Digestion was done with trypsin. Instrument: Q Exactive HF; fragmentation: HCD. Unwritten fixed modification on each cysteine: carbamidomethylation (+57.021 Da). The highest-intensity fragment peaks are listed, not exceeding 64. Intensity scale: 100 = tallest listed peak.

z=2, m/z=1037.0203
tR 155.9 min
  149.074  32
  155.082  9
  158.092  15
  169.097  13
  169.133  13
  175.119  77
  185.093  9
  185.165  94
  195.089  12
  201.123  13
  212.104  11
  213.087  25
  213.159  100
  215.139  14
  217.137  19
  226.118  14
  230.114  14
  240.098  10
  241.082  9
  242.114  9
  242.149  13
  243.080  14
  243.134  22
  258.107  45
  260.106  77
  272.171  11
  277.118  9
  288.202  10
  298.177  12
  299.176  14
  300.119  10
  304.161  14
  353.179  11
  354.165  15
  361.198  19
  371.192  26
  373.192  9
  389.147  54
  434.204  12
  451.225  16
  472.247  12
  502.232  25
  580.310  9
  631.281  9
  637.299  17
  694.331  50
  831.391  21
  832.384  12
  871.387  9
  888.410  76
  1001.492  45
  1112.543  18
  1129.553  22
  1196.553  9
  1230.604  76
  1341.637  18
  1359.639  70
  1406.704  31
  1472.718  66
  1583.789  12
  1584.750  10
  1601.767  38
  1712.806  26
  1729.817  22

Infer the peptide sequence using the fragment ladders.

Charge 2+ and m/z 1037.0203 put the neutral mass of the precursor at 2072.026 Da.

y ladder, starting at 19.018 for water plus a proton, read from the C-terminus:
y1 175.119: +156.101 = R
y2 304.161: +129.042 = E
y3 451.225: +147.064 = F
y5 694.331: +243.106 = tentatively D + K, or G + W, order unknown
y6 831.391: +137.060 = H
y7 888.410: +57.019 = G
y8 1001.492: +113.082 = L/I
y9 1129.553: +128.061 = Q
y10 1230.604: +101.051 = T
y11 1359.639: +129.035 = E
y12 1472.718: +113.079 = L/I
y13 1601.767: +129.049 = E
y14 1729.817: +128.050 = Q
MH+ exceeds the last y ion by 343.22, corresponding to residues left unassigned

Combined: [343.22 Da]QELETQLGH[243.106 Da]FER. These steps give only the mass of each gap. Any L could be I.

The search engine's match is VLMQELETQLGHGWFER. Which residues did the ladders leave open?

343.22: VLM, 343.193 by calculation
243.106: GW, 243.101 by calculation
Total: 2072.015 Da calculated, 2072.026 Da from the precursor.

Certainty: confident, 99%
Fragment ions: 175.119: y1; 304.161: y2; 451.225: y3; 694.331: y5; 831.391: y6; 888.410: y7; 1001.492: y8; 1129.553: y9; 1230.604: y10; 1359.639: y11; 1472.718: y12; 1601.767: y13; 1729.817: y14; 213.159: b2; 158.092: y1-NH3; 434.204: y3-NH3; 871.387: y7-NH3; 1341.637: y11-H2O; 1584.750: y13-NH3; 1712.806: y14-NH3; 185.165: a2; 195.089: internal GH; 212.104: internal TQ-H2O; 215.139: internal EL-CO; 230.114: internal TQ; 240.098: internal QE-H2O; 242.149: internal QL; 243.134: internal EL; 258.107: internal QE; 260.106: internal MQ; 277.118: internal FE; 353.179: internal QEL-H2O; 371.192: internal QEL; 373.192: internal LMQ; 389.147: internal MQE; 502.232: internal LMQE